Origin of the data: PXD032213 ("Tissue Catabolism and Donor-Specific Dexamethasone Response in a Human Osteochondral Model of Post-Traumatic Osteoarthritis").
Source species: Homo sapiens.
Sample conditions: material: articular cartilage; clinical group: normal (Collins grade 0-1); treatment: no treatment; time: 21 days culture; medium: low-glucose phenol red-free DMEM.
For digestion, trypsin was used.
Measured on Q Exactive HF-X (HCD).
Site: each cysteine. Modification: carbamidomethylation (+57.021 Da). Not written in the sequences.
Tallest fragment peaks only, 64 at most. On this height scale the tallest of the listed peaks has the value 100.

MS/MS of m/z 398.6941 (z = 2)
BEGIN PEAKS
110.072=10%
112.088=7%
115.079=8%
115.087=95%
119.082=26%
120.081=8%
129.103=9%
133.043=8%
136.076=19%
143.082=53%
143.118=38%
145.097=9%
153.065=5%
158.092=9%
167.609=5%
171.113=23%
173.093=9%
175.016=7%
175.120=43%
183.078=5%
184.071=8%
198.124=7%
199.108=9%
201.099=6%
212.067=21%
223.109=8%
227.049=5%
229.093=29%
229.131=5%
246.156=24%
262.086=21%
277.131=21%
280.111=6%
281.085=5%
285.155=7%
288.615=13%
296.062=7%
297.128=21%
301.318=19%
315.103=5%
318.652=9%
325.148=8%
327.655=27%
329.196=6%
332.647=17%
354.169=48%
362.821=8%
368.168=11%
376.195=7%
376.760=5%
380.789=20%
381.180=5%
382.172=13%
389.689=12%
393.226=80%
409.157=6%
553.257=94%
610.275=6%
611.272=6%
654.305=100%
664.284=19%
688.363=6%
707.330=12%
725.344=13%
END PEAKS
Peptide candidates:
1. AATCFAR: 99%
Modified residues: only the fixed ones | Chemical formula: C33H53N11O10S | Precursor error: +4.9 ppm | Cleavages seen: 6 of 6 | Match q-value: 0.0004 | Protein: Phospholipase A2, membrane associated (PLA2G2A, P14555) | Location: 114-120 | Protein's organism: Homo sapiens | Specificity: one end was not made by the enzyme | Residues the ladder does not order: none
Matched peaks: 112.088 is immonium R-NH3, 115.087 is a2, 120.081 is immonium F, 133.043 is immonium C(cam), 143.082 is b2, 145.097 is int(AT-CO), 158.092 is y1-NH3, 173.093 is int(AT), 175.120 is y1, 229.131 is y2-NH3, 246.156 is y2, 262.086 is int(TC), 277.131 is y4²⁺, 318.652 is y5-H2O²⁺, 327.655 is y5²⁺, 354.169 is y6-H2O²⁺, 376.195 is y3-NH3, 389.689 is p-H2O²⁺, 393.226 is y3, 409.157 is int(TCF), 553.257 is y4, 654.305 is y5, 707.330 is y6-H2O, 725.344 is y6